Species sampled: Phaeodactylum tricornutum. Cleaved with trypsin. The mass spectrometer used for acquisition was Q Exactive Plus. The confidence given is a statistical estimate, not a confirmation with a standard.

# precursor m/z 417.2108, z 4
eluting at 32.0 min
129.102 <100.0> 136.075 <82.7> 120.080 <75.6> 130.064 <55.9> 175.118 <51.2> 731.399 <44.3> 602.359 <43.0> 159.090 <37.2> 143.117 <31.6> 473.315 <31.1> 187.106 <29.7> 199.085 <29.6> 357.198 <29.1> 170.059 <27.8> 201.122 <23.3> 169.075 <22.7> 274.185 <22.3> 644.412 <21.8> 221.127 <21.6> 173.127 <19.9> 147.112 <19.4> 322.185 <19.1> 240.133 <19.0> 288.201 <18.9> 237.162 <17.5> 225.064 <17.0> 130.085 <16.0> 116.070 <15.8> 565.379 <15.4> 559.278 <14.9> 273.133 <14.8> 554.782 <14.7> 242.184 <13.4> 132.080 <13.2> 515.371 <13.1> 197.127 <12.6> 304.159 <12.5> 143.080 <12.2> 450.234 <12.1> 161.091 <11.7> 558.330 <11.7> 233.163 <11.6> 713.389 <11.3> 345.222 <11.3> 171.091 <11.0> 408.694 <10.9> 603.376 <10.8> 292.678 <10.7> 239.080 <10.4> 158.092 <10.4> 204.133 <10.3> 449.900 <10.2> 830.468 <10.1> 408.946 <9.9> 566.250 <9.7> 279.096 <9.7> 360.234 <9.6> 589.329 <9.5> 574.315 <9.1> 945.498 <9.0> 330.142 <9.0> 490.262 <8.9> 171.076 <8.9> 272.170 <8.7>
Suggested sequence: NWEKYDVEELRGK - 99%
Elemental formula: C74H112N20O24 | Monoisotopic mass: 1664.8158 Da | Error: -1.0 ppm | Intensity explained: 40% | Bond coverage: 9 of 12 | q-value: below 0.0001 | Species: Phaeodactylum tricornutum | Observed mass: 1664.814 Da
What each peak is:
129.102 <100.0> [y1-H2O] 136.075 <82.7> [immonium Y] 120.080 <75.6> [?] 130.064 <55.9> [?] 175.118 <51.2> [?] 731.399 <44.3> [y6] 602.359 <43.0> [y5] 159.090 <37.2> [immonium W] 143.117 <31.6> [?] 473.315 <31.1> [y4] 187.106 <29.7> [y2-NH3] 199.085 <29.6> [?] 357.198 <29.1> [y6-H2O^2] 170.059 <27.8> [?] 201.122 <23.3> [?] 169.075 <22.7> [?] 274.185 <22.3> [?] 644.412 <21.8> [?] 221.127 <21.6> [?] 173.127 <19.9> [?] 147.112 <19.4> [y1] 322.185 <19.1> [?] 240.133 <19.0> [?] 288.201 <18.9> [?] 237.162 <17.5> [y4^2] 225.064 <17.0> [?] 130.085 <16.0> [y1-NH3] 116.070 <15.8> [?] 565.379 <15.4> [?] 559.278 <14.9> [?] 273.133 <14.8> [a2] 554.782 <14.7> [y9^2] 242.184 <13.4> [?] 132.080 <13.2> [?] 515.371 <13.1> [?] 197.127 <12.6> [?] 304.159 <12.5> [?] 143.080 <12.2> [?] 450.234 <12.1> [?] 161.091 <11.7> [?] 558.330 <11.7> [?] 233.163 <11.6> [?] 713.389 <11.3> [y6-H2O] 345.222 <11.3> [?] 171.091 <11.0> [?] 408.694 <10.9> [?] 603.376 <10.8> [?] 292.678 <10.7> [y5-H2O^2] 239.080 <10.4> [?] 158.092 <10.4> [?] 204.133 <10.3> [y2] 449.900 <10.2> [?] 830.468 <10.1> [y7] 408.946 <9.9> [?] 566.250 <9.7> [?] 279.096 <9.7> [?] 360.234 <9.6> [y3] 589.329 <9.5> [?] 574.315 <9.1> [?] 945.498 <9.0> [y8] 330.142 <9.0> [?] 490.262 <8.9> [?] 171.076 <8.9> [?] 272.170 <8.7> [?]